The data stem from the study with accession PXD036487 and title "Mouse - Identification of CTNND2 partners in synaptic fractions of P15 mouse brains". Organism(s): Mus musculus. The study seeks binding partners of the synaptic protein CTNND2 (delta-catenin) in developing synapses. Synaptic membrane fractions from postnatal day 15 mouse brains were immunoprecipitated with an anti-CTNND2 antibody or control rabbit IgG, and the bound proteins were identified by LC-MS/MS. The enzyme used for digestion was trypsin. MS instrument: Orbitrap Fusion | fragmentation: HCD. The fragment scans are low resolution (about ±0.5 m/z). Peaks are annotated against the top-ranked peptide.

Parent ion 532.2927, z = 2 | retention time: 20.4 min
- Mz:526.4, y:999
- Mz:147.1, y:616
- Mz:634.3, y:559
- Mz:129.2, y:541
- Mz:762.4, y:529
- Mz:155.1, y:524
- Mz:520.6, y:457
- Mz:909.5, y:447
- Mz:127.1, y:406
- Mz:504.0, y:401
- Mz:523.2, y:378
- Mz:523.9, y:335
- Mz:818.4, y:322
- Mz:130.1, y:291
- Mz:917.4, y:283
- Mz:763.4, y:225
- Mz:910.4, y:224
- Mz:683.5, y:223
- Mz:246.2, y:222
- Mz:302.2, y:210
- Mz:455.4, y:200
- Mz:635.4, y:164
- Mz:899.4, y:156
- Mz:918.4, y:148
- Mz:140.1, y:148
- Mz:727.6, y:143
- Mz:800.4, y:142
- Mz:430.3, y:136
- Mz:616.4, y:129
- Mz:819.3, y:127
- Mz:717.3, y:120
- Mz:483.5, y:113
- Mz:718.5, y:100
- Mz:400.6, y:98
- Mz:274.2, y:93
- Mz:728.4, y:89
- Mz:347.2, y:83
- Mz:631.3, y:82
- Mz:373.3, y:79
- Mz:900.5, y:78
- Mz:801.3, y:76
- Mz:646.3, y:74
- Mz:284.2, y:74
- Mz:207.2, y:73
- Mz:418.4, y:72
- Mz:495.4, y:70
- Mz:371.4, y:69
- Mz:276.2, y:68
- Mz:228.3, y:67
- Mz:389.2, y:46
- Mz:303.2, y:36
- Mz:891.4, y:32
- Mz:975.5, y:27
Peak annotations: y(1) at 147.1, y(2) at 246.2, y(3) at 347.2, y(4) at 418.4, y(6) at 634.3, y(7) at 762.4, y(8) at 909.5, y(8)^2 at 455.4, y(9)^2 at 504.0, b(2) at 155.1, b(3) at 302.2, b(4) at 430.3, b(6) at 646.3, b(7) at 717.3, b(8) at 818.4, b(9) at 917.4, y(1)-H2O at 129.2, y(2)-H2O at 228.3, y(6)-H2O at 616.4, y(8)-H2O at 891.4, b(3)-H2O at 284.2, b(8)-H2O at 800.4, b(9)-H2O at 899.4, a(2) at 127.1, a(3) at 274.2, precursor-H2O^2 at 523.2, y(6) iso1 at 635.4, y(7) iso1 at 763.4, b(8) iso1 at 819.3, y(8) iso1 at 910.4, b(9) iso1 at 918.4
Proposed peptides:
- GPFKDTATVK | 99%
Modifications: none
Molecular formula: C48H78N12O15
Theoretical neutral mass: 1062.5710 Da
Precursor error: -0.1 ppm
Bonds covered: 8 of 9
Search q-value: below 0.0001
Precursor neutral mass: 1062.571 Da
Stretches of unproven order: D5-T6